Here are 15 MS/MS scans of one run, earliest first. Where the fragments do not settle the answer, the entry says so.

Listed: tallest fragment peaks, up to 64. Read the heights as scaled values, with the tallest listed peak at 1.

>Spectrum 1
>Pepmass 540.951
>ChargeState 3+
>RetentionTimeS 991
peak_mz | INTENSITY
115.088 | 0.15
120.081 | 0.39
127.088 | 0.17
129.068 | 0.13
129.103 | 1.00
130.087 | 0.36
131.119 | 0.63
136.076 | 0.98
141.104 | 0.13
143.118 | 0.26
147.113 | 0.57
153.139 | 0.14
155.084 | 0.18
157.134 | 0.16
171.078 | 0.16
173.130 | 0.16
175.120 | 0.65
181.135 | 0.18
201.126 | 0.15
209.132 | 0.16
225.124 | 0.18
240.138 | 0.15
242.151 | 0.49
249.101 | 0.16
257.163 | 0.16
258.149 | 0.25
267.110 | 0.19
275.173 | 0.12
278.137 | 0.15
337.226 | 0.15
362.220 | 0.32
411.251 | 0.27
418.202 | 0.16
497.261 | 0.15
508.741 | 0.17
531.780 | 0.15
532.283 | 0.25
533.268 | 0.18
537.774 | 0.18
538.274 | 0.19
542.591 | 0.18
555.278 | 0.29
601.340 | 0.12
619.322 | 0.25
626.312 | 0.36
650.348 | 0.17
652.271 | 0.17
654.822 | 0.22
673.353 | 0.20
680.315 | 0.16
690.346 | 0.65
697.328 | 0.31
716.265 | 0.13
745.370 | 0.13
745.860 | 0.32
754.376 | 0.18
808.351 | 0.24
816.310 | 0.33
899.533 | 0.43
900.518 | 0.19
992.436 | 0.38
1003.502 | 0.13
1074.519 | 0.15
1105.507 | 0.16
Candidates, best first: no confident match

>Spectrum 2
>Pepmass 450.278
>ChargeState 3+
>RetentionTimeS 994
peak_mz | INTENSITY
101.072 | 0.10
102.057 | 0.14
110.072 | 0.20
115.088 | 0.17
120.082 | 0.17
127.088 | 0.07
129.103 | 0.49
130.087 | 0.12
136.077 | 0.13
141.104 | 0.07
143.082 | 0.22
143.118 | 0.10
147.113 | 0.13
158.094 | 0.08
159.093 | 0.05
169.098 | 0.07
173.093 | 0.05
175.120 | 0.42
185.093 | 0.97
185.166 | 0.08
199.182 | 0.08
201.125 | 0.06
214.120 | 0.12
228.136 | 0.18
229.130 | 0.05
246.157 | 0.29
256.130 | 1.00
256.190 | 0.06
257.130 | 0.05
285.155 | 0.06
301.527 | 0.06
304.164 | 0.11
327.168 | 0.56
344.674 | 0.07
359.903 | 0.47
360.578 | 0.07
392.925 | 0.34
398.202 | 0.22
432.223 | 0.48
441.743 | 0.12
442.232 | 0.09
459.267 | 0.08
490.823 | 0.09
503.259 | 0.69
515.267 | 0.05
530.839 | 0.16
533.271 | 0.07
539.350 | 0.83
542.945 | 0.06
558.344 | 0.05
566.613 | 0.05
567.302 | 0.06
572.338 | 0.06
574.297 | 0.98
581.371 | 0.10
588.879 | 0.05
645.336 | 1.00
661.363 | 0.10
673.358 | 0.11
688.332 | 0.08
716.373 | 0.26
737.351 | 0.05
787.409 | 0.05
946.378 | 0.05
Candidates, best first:
1) GDVPTK(me)RPPVLR	0.35
Annotated peaks: 158.094: y1-NH3, 175.120: y1, 359.903: y9(3+), 392.925: y10(3+), 490.823: y8(2+), 530.839: y9-NH3(2+), 539.350: y9(2+), 588.879: y10(2+)

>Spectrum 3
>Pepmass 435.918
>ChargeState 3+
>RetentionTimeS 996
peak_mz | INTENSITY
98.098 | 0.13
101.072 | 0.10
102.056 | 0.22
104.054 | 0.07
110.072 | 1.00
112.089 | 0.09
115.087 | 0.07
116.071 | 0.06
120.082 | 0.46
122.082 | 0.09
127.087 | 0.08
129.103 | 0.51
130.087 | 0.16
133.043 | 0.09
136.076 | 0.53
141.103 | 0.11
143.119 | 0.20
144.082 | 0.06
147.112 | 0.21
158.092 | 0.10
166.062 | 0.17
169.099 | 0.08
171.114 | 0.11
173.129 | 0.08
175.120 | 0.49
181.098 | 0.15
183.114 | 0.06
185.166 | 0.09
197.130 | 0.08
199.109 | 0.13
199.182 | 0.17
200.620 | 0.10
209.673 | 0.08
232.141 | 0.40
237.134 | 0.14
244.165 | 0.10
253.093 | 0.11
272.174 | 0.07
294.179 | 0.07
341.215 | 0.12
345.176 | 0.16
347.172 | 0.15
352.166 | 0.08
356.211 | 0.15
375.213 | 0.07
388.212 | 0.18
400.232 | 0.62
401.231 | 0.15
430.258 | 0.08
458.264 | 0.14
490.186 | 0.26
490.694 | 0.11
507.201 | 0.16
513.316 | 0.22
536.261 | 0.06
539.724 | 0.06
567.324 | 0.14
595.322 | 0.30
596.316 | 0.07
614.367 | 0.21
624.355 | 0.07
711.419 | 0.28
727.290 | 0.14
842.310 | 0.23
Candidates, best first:
1) KSD(me)LHPTLPAGR	0.50
2) K(me)SDLHPTLPAGR	0.35
The doubt is over which residue is modified.
Taxon: Homo sapiens
Annotated peaks (first sequence): 110.072: imm(H), 158.092: y1-NH3, 175.120: y1, 199.109: b2-NH3, 200.620: y4(2+), 232.141: y2, 345.176: b3, 356.211: y7(2+), 388.212: b7-H2O(2+), 400.232: y4, 458.264: b4, 513.316: y5, 567.324: a5, 595.322: b5, 614.367: y6, 711.419: y7

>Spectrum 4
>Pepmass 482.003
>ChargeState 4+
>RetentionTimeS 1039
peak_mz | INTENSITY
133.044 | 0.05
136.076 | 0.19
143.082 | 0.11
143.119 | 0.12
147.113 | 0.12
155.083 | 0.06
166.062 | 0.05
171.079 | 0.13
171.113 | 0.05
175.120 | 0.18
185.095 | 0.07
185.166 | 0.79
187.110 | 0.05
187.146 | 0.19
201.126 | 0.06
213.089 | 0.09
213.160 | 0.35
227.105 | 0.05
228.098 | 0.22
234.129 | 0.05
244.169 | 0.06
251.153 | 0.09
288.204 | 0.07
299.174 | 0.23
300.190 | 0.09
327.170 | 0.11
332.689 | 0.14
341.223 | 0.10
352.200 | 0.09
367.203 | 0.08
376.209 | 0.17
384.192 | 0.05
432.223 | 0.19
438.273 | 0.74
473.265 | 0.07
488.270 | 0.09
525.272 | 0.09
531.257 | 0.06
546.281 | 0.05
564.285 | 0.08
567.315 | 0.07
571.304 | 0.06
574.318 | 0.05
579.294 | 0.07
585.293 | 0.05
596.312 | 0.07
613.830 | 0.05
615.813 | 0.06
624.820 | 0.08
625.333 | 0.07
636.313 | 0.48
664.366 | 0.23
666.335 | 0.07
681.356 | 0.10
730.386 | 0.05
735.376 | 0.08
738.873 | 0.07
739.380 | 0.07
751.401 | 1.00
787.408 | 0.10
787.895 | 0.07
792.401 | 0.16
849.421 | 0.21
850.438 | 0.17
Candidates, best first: no reliable match

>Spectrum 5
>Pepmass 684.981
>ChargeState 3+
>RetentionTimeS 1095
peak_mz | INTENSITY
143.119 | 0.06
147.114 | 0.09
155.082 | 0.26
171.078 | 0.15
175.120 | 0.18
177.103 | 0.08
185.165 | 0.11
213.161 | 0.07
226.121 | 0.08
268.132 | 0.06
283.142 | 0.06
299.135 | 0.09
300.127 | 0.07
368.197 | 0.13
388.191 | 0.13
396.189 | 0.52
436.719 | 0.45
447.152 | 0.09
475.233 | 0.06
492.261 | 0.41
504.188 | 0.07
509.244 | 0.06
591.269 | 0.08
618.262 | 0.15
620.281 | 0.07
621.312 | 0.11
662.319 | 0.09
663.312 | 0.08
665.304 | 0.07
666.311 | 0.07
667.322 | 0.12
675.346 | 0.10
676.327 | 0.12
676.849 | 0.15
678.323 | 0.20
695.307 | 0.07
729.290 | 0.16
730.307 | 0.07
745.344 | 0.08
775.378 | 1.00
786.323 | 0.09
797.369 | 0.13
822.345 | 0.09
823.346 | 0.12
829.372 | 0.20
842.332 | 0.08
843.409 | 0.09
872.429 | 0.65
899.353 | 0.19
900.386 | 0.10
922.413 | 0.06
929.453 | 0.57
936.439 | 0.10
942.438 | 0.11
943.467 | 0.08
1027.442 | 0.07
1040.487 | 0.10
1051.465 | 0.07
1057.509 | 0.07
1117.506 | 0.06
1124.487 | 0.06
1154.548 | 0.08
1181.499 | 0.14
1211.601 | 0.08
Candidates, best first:
1) GPP(ox)GAP(ox)GEM(ox)GPQGPPGEP(ox)GFR	0.70
Annotated peaks: 155.082: b2, 171.078: int P(ox)G, 175.120: y1, 226.121: int PQ, 268.132: b3, 283.142: int GPQ, 299.135: int GAP(ox)G, 368.197: a5, 388.191: y7(2+), 396.189: b5, 436.719: y8(2+), 475.233: y4-NH3, 492.261: y4, 509.244: b6, 678.323: y6, 695.307: b8, 775.378: y7, 797.369: y16-CH4SO(2+), 829.372: y16(2+), 842.332: b9, 872.429: y8, 899.353: b10, 929.453: y9, 1040.487: y10-NH3, 1057.509: y10, 1124.487: b12, 1154.548: y11, 1181.499: b13, 1211.601: y12

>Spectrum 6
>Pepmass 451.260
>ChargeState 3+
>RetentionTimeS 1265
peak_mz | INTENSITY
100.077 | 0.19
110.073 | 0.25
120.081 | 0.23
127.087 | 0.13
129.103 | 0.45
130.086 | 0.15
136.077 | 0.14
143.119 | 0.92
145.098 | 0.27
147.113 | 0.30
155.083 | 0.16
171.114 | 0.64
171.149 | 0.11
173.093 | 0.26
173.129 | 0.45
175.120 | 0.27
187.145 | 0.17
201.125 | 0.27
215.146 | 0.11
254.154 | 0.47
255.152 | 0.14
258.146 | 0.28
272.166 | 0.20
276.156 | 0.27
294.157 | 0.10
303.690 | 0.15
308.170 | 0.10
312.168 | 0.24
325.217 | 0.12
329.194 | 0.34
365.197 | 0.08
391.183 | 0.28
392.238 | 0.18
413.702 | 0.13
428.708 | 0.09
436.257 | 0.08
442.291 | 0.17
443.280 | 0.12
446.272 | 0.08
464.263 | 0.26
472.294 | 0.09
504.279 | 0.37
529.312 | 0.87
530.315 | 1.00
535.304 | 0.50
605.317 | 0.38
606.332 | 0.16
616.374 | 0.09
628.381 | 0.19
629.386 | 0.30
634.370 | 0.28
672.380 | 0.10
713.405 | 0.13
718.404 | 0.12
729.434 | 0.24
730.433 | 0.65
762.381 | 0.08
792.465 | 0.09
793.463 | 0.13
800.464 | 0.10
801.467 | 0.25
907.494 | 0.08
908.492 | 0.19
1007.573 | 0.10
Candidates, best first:
1) AVHK(fo)AVLTIDEK	0.85
2) (fo)-AVHKAVLTIDEK	0.05
The doubt is over which residue is modified.
Explained intensity: 39%; Taxon: Homo sapiens; Residues whose order the peaks leave open: A1-V2, T8-I9
Annotated peaks (first sequence): 110.073: imm(H), 129.103: y1-H2O, 130.086: y1-NH3, 143.119: a2, 147.113: y1, 171.114: b2, 258.146: y2-H2O, 276.156: y2, 294.157: y5-H2O(2+), 308.170: b3, 365.197: int HK(fo)A, 391.183: y3, 464.263: b4, 472.294: b9-H2O(2+), 535.304: b5, 605.317: y5, 634.370: b6, 718.404: y6, 730.433: b7-NH3

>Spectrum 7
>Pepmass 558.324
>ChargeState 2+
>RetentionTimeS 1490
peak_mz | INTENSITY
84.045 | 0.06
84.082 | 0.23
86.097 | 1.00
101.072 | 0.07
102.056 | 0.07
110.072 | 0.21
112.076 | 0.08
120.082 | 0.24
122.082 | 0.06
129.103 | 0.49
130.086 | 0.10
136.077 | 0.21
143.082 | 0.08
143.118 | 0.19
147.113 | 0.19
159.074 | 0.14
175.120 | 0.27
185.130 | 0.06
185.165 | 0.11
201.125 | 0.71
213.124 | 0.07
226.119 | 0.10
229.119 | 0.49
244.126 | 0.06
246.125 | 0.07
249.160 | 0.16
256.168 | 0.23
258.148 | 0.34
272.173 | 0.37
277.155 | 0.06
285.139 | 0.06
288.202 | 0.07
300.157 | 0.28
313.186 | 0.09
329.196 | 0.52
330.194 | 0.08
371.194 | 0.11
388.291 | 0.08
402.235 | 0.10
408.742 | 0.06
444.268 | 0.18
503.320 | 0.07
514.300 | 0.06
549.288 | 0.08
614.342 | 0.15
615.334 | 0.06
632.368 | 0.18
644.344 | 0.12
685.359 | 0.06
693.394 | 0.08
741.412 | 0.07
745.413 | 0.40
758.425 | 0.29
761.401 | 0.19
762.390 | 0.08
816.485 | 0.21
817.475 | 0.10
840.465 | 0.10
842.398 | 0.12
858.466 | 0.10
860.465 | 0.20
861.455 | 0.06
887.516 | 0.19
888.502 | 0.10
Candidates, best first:
1) AALVEEKLDK	0.99
Explained intensity: 31%; Taxon: Homo sapiens; Peptide ends: one end was not made by the enzyme; Residues whose order the peaks leave open: L8-D9
Annotated peaks: 84.045: imm(E-H2O), 84.082: imm(K-NH3), 86.097: imm(L/I), 102.056: imm(E), 129.103: y1-H2O, 130.086: y1-NH3, 143.082: b2, 147.113: y1, 244.126: y2-H2O, 256.168: b3, 503.320: y4, 614.342: y5-H2O, 615.334: y5-NH3, 632.368: y5, 741.412: b7, 761.401: y6, 860.465: y7

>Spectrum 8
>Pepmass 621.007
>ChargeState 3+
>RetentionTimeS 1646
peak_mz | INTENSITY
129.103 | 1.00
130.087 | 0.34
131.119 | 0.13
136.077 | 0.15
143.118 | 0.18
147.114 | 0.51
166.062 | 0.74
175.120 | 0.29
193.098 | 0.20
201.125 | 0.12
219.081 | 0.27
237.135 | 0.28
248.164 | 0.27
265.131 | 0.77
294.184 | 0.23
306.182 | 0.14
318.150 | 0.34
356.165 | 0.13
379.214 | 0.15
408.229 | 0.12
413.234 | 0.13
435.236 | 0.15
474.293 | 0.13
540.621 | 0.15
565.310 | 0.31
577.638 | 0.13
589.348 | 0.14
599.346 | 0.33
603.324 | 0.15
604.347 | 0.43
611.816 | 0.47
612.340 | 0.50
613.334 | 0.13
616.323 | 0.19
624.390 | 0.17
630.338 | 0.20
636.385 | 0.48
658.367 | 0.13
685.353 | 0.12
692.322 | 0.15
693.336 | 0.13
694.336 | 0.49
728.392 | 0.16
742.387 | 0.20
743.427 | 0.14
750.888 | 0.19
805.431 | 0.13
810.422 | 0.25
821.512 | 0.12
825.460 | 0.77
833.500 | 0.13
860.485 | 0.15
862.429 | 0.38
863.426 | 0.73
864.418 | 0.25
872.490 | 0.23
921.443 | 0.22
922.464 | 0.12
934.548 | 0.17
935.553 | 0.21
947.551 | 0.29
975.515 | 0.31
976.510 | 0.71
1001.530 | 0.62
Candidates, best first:
1) LQHLENELTH(cam)DIITK	0.45
2) LQHLENE(cam)LTHDIITK	0.15
3) LQHLE(cam)NELTHDIITK	0.10
The doubt is over which residue is modified.
Annotated peaks (first sequence): 129.103: y1-H2O, 130.087: y1-NH3, 147.114: y1, 248.164: y2, 379.214: b3, 540.621: y13(3+), 589.348: y5, 603.324: b5-H2O, 611.816: y10-H2O(2+), 685.353: y11(2+), 694.336: b11(2+), 750.888: b12(2+), 810.422: y13(2+), 864.418: b7

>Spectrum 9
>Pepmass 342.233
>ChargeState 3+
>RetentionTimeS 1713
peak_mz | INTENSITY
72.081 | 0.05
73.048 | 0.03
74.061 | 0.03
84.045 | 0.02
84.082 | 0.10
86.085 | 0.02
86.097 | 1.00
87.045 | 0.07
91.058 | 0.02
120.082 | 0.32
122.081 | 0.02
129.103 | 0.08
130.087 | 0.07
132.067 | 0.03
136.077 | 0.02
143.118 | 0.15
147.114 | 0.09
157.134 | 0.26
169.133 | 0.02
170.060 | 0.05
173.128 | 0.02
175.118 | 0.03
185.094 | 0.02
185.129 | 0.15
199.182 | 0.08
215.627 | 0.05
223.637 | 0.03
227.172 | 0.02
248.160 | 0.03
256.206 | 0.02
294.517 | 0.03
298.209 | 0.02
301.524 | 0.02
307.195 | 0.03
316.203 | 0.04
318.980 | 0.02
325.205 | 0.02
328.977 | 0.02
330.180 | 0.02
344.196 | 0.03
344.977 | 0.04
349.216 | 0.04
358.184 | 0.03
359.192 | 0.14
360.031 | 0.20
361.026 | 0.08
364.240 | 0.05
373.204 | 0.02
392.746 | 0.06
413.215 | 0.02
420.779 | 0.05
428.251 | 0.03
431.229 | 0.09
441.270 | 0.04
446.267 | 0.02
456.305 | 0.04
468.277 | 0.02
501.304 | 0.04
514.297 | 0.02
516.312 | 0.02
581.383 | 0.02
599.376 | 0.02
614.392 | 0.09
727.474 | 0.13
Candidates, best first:
1) IALLLK(me)PDK	0.90
Explained intensity: 53%; Taxon: Homo sapiens; Residues whose order the peaks leave open: P7-D8
Annotated peaks: 74.061: y1(2+), 84.082: imm(K-NH3), 86.097: imm(L/I), 129.103: y1-H2O, 130.087: y1-NH3, 147.114: y1, 157.134: a2, 185.129: b2, 298.209: b3, 359.192: y3, 364.240: y6(2+), 420.779: y7(2+), 456.305: y8(2+), 501.304: y4, 614.392: y5, 727.474: y6

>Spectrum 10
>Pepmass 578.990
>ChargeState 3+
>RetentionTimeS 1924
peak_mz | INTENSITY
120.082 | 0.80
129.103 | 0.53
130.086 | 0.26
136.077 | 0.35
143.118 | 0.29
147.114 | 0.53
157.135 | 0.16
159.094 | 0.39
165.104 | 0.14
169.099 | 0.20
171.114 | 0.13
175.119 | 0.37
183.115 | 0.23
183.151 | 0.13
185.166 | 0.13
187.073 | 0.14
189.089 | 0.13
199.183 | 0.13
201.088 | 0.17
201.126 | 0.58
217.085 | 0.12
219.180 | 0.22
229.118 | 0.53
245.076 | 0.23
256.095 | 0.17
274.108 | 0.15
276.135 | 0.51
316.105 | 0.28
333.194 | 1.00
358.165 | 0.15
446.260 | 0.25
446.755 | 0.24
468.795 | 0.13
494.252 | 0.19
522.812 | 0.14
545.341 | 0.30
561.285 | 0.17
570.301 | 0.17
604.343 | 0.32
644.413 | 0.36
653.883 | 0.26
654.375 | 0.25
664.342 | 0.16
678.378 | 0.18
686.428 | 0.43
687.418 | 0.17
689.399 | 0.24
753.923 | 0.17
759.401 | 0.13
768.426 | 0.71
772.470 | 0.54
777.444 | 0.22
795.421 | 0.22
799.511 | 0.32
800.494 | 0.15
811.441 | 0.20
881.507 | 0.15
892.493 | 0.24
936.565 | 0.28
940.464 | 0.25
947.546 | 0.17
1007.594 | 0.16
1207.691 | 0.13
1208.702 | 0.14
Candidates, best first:
1) LDEAVAEAHLGK(fo)LNVK	0.80
Annotated peaks: 129.103: y1-H2O, 130.086: y1-NH3, 147.114: y1, 201.126: a2, 229.118: b2, 358.165: b3, 468.795: y8(2+), 604.343: y11(2+), 653.883: y12(2+), 686.428: y6, 689.399: y13(2+), 753.923: y14(2+), 799.511: y7, 811.441: y15(2+), 936.565: y8, 1007.594: y9, 1207.691: y11, 1208.702: y11 13C

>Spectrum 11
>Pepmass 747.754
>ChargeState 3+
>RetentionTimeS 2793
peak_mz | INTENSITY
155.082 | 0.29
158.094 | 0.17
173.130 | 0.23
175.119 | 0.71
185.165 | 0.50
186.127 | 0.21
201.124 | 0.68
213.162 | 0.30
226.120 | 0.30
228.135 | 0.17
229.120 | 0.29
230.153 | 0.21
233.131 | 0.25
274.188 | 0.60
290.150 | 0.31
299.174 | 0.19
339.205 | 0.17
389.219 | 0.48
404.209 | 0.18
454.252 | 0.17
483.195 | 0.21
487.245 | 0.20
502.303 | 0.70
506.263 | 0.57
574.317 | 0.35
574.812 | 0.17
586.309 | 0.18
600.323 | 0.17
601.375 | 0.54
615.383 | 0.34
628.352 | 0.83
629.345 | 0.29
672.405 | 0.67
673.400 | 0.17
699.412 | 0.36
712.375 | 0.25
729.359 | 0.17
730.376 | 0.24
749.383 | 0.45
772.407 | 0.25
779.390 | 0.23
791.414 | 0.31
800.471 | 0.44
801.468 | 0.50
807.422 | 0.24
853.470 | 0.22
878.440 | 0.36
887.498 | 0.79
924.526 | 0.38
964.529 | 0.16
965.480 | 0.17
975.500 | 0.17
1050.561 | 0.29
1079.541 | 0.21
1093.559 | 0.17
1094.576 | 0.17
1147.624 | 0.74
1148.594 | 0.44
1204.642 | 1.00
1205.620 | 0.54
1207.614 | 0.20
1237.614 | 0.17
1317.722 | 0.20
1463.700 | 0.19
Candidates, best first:
1) VISTAK(fo)APGAIGPYSQAVLVDR	0.80
2) (fo)-VISTAKAPGAIGPYSQAVLVDR	0.05
The doubt is over which residue is modified.
Taxon: Homo sapiens
Annotated peaks (first sequence): 155.082: int PG, 158.094: y1-NH3, 173.130: int IS-CO, 175.119: y1, 185.165: a2, 201.124: int IS, 213.162: b2, 226.120: int APG, 228.135: int AK(fo), 290.150: y2, 299.174: int AK(fo)A, 339.205: int PGAI, 389.219: y3, 454.252: b10-NH3(2+), 502.303: y4, 574.317: y10(2+), 601.375: y5, 672.405: y6, 699.412: b7, 712.375: b15-H2O(2+), 800.471: y7, 807.422: y16(2+), 853.470: b9, 887.498: y8, 924.526: b10, 1050.561: y9, 1147.624: y10, 1204.642: y11, 1317.722: y12

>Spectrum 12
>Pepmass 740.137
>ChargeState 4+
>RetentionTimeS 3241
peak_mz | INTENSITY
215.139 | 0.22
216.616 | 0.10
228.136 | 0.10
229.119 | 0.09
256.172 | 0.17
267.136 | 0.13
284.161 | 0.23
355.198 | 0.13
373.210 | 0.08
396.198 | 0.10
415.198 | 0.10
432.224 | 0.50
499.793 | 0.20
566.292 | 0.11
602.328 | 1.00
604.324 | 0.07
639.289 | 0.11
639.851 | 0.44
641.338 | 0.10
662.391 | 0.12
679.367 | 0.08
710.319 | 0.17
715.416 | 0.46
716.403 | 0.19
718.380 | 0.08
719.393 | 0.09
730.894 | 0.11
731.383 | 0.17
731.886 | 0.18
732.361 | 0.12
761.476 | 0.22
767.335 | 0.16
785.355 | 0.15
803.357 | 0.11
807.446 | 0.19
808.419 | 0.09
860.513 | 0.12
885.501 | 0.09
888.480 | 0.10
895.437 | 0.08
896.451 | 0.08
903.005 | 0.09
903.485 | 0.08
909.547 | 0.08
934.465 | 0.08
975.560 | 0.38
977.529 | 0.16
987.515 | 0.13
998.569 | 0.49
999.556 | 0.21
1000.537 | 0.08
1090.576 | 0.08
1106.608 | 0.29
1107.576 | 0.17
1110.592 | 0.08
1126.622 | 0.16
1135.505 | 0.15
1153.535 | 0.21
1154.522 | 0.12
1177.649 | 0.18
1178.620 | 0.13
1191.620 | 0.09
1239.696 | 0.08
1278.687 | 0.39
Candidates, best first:
1) GPSGEAGTAGPP(ox)GTP(ox)GPQGLLGAP(ox)GILGLP(ox)GSR	0.35
Annotated peaks: 216.616: y4(2+), 284.161: int P(ox)GI, 355.198: int LGAP(ox), 415.198: y4-NH3, 432.224: y4, 499.793: y10(2+), 602.328: y6, 639.289: b8-H2O, 710.319: b9-H2O, 715.416: y7, 767.335: b10-H2O, 785.355: b10, 885.501: y9, 903.005: y19(2+), 998.569: y10, 1106.608: y24-H2O(2+), 1126.622: y12, 1135.505: b14-H2O, 1153.535: b14, 1239.696: y13

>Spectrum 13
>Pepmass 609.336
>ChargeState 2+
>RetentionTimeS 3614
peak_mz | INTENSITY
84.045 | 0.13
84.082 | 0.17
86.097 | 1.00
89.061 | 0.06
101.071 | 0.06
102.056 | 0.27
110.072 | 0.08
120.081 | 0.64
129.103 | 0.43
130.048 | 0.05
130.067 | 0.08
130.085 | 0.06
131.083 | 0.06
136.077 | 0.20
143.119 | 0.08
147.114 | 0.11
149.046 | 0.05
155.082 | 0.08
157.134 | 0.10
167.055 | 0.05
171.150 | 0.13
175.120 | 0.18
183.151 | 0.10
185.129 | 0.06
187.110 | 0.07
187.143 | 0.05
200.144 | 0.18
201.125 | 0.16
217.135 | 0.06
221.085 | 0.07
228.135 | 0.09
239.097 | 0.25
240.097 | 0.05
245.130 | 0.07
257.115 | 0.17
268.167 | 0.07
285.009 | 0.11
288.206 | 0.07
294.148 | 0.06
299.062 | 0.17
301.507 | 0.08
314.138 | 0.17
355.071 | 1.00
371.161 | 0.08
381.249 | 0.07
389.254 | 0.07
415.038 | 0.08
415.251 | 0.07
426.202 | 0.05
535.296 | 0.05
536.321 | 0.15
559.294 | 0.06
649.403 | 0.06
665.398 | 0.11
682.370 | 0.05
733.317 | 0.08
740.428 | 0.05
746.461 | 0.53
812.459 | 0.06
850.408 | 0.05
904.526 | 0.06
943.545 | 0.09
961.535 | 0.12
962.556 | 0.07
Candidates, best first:
1) (fo)-VEGGTPLFTLR	0.85
Explained intensity: 42%; Taxon: Homo sapiens; Residues whose order the peaks leave open: V1-E2
Annotated peaks: 84.045: imm(E-H2O), 86.097: imm(L/I), 102.056: imm(E), 120.081: imm(F), 175.120: y1, 257.115: b2, 288.206: y2, 314.138: b3, 371.161: b4, 389.254: y3, 415.251: y7-H2O(2+), 536.321: y4, 649.403: y5, 746.461: y6, 904.526: y8, 943.545: y9-H2O, 961.535: y9

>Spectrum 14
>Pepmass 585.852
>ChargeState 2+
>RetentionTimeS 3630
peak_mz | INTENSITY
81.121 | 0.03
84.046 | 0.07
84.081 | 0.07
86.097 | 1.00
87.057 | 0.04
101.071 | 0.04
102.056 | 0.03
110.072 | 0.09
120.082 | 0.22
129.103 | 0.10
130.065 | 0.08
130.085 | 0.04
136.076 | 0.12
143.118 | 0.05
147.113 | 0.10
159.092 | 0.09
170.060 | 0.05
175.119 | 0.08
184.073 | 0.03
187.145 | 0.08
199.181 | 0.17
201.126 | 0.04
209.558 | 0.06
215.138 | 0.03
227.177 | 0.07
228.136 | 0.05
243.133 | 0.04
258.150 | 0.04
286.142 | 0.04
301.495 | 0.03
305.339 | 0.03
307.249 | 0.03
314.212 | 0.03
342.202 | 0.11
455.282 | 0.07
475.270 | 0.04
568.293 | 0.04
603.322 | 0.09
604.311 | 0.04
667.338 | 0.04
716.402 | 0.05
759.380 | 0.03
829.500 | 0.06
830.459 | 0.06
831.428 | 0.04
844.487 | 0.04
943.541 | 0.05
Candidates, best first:
1) (fo)-TLVLIGASGVGR	0.85
Explained intensity: 49%; Taxon: Homo sapiens; Residues whose order the peaks leave open: T1-L2, G6-A7, S8-G11
Annotated peaks: 86.097: imm(L/I), 102.056: a1, 175.119: y1, 199.181: int LI-CO, 215.138: a2, 227.177: int LI, 243.133: b2, 314.212: a3, 342.202: b3, 455.282: b4, 475.270: y5, 603.322: y7, 716.402: y8, 829.500: y9

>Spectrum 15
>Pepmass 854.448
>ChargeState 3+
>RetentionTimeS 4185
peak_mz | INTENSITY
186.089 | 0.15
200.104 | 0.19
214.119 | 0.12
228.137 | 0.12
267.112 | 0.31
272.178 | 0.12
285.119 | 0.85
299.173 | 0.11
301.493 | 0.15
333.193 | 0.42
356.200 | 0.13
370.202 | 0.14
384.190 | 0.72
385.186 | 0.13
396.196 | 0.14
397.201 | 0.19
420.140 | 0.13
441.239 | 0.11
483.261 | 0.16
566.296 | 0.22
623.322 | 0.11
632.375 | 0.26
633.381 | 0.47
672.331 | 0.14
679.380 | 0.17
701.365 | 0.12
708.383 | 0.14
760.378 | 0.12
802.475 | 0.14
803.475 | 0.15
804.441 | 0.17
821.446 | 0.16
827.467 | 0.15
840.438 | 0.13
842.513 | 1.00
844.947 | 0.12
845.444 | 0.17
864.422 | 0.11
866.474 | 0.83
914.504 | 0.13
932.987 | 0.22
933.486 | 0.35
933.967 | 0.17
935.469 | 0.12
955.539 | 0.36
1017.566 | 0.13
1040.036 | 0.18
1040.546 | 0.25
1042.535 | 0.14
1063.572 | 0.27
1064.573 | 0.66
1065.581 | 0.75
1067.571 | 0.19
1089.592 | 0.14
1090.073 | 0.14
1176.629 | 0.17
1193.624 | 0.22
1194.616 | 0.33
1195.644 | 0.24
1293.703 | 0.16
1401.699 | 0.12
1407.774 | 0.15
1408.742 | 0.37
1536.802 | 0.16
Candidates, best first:
1) (fo)-AGQVVTIWAAGAGATHSPPTDLVWK	0.35
Annotated peaks: 186.089: int GAG, 200.104: int AAG, 267.112: b3-H2O, 285.119: b3, 333.193: y2, 384.190: b4, 483.261: b5, 566.296: b6-H2O, 679.380: b7-H2O, 760.378: b16(2+), 821.446: y24(3+), 932.987: y18(2+), 933.486: y18(2+) 13C, 955.539: y8, 1040.036: y20(2+), 1040.546: y20(2+) 13C, 1064.573: b11-H2O, 1065.581: b11-H2O 13C, 1089.592: y21(2+), 1193.624: b13-NH3, 1194.616: y23-NH3(2+), 1408.742: y13, 1536.802: y15

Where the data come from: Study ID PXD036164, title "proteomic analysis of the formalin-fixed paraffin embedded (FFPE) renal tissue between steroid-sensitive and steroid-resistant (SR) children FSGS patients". Sample source (organism): Homo sapiens. For digestion, trypsin was used. MS2 spectra: HCD, acquired on Q Exactive HF.